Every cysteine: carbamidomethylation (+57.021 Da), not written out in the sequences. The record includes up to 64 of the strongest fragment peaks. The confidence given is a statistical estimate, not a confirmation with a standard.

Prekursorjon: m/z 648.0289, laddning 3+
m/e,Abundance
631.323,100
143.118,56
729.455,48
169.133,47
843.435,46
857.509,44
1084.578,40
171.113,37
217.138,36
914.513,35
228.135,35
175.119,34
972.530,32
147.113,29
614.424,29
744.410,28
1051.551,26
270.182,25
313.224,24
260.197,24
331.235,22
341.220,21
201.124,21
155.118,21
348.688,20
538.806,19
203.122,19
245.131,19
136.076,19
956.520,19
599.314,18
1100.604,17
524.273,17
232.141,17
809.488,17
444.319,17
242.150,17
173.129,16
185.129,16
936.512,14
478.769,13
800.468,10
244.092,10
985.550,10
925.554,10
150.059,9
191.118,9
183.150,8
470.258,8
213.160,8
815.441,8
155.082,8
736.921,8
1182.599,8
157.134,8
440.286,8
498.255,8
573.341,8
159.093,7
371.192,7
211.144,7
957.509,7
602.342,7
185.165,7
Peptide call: AVGLVLTGMGADGADGLLAIK, 99%
Error: +2.2 ppm | Share of listed intensity explained: 36% | Bond coverage: 13 of 20 | Protein: Protein-glutamate methylesterase/protein-glutamine glutaminase 2 (cheB2, Q1D225) | Residues: 277-297 | Taxon: Myxococcus xanthus | Neutral mass: 1941.065 Da | Residues the ladder does not order: A1-V2, L6-M9, G10-A11, G13-A14, G16-L17
Annotated peaks:
- 143.118: a2
- 729.455: y7
- 857.509: y9
- 171.113: b2
- 228.135: b3
- 972.530: y10
- 147.113: y1
- 614.424: y6
- 270.182: int(VGL)
- 313.224: y3-18
- 260.197: y2
- 331.235: y3
- 341.220: b4
- 1100.604: y12
- 444.319: y4
- 244.092: int(GAD)
- 440.286: b5

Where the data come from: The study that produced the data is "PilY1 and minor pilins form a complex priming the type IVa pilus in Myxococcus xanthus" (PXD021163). Source organism: Myxococcus xanthus DK 1622. Sample conditions: strain: DK1622 derivative. For digestion, trypsin was used. Instrument: Q Exactive.